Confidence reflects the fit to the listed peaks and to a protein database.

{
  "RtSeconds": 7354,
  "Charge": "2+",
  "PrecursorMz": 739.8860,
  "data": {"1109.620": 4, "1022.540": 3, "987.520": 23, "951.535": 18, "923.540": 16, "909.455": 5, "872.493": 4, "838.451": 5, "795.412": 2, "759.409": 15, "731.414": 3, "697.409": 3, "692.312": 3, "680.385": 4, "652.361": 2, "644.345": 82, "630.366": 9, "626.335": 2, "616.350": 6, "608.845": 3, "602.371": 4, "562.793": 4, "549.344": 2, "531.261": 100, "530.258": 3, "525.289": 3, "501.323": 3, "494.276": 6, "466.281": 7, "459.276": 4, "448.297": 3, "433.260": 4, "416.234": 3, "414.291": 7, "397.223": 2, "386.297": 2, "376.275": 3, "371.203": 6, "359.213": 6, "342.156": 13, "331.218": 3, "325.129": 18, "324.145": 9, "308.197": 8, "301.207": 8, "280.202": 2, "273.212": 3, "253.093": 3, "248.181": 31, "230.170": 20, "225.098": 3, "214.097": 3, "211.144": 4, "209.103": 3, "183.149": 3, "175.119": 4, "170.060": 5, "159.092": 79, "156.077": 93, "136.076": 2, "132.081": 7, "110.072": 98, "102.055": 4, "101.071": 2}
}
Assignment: [TMT6plex]-EGDLPPLWWH
Est. probability: 0.99
PTMs: a TMT 6/10/11-plex tag on the N-terminus
Calculated monoisotopic mass: 1477.7557 Da
Precursor error: +1.2 ppm
Backbone bonds with an ion: 8 of 9
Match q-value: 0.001
Protein match: NADH dehydrogenase [ubiquinone] 1 beta subcomplex subunit 9 (Ndufb9, Q9CQJ8)
Location: 160-169
Protein's organism: Mus musculus
Order not shown by the fragments: none
Fragment annotation: [(102.06, "Imm-E"), (110.07, "Imm-H"), (156.08, "y1"), (159.09, "Imm-W"), (183.15, "LP-CO internal"), (211.14, "LP internal"), (230.17, "tag ion"), (308.20, "LPP internal"), (324.15, "y2-H2O"), (331.22, "a1"), (342.16, "y2"), (359.21, "b1"), (397.22, "PLW internal"), (416.23, "b2"), (494.28, "PPLW internal"), (531.26, "b3"), (616.35, "a4"), (626.34, "b4-H2O"), (644.35, "b4"), (838.45, "b6"), (923.54, "a7"), (951.54, "b7")]

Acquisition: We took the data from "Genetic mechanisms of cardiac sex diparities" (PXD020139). Species of origin: Mus musculus. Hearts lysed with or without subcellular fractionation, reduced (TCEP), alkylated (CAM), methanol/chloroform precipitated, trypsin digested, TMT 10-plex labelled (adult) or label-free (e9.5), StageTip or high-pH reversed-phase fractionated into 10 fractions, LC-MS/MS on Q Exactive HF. Experimental condition: material: heart; mixed conditions: sexes and strains or genotypes in one TMT set; fraction: 3. Proteins were subjected to digestion with trypsin. Recorded with HCD fragmentation (instrument: Q Exactive HF).